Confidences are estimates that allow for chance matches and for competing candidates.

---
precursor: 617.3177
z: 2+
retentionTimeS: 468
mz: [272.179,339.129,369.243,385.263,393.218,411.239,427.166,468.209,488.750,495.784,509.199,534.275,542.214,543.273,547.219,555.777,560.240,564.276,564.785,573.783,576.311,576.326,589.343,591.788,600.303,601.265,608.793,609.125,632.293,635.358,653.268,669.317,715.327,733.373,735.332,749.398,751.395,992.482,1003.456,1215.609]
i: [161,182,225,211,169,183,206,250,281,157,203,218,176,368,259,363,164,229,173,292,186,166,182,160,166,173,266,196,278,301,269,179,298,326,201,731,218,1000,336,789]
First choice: QLNENSYIPR
Match confidence: probable
Modified residues: none
Explained intensity: 25%
Precursor neutral mass: 1232.621 Da
Order not shown by the fragments: Q1-L2, N3-E4, S6-Y7, I8-R10
Interpreted peaks: y(3) 385.263, b(4)-NH3 468.209, p-NH3 2+ 608.793, y(5) 635.358, y(6) 749.398, y(8) 992.482

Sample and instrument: Cleavage enzyme: trypsin.